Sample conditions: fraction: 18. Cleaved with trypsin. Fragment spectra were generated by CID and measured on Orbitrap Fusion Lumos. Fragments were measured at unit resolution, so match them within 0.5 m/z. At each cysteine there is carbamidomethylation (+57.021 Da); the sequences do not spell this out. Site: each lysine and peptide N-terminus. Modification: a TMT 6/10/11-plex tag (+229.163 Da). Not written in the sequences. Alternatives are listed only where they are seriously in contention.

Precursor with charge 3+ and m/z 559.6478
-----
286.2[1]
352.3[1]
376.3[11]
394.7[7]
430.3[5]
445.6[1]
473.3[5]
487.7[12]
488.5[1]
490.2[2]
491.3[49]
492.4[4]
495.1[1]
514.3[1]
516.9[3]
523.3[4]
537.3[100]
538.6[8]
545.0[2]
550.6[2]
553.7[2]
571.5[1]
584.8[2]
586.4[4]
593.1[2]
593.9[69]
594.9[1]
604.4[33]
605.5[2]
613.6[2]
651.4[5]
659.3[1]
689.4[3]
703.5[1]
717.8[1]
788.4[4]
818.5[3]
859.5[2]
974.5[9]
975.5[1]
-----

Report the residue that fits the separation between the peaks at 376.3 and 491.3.
The gap equals 115.0 and corresponds to aspartate (D), which has a residue mass of 115.0.

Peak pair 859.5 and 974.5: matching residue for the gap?
The peaks are 115.0 apart, matching aspartate (D) with residue mass 115.0.

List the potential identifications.
CEAVVADVLDK
Reliability: very high

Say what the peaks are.
b8 2+ (537.3); b9 2+ (593.9); y2 (491.3); y3 (604.4); b7 2+ (487.7); y1 (376.3); b7 (974.5); b5 2+ (394.7); b10 2+ (651.4); b6 2+ (430.3); y2-H2O (473.3); y3-H2O (586.4); y2 iso1 (492.4); b5 (788.4); b4 (689.4); y5 (818.5); y3 iso1 (605.5); b6 (859.5); b7 iso1 (975.5)

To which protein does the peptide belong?
Peroxisomal multifunctional enzyme type 2 (HSD17B4, P51659), residues 425 to 435.